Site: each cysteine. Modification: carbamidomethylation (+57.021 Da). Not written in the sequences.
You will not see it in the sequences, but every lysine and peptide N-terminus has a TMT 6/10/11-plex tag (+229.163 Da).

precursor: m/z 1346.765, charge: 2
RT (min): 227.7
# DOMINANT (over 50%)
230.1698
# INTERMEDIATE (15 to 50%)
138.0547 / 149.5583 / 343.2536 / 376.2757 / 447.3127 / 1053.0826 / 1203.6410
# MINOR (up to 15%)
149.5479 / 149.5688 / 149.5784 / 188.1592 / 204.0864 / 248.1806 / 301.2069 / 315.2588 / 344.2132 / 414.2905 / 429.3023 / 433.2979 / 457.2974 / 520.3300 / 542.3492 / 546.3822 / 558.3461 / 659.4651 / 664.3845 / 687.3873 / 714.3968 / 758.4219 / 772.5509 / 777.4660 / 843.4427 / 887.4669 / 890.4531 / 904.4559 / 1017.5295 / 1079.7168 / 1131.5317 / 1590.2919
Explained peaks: 376.28 [y(1)] | 447.31 [y(2)] | 546.38 [y(3)] | 659.47 [y(4)] | 772.55 [y(5)] | 1079.72 [y(8)] | 343.25 [b(1)] | 558.35 [b(3)] | 758.42 [b(5)] | 887.47 [b(6)] | 1131.53 [b(8)] | 904.46 [b(14)^2] | 1017.53 [b(16)^2] | 429.30 [y(2)-H2O] | 315.26 [a(1)] | 230.17 [whole tag]
Putative peptide: ISQAEEEDQQLLGHLLLVAK, 98%
Explained intensity: 51%

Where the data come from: Sample organism: Sus scrofa domesticus. Sample details: strain: Large White; material: myocardial tissue. Enzymatic digestion was performed using trypsin. Mass spectrometer: Orbitrap Fusion. Fragmentation method: HCD.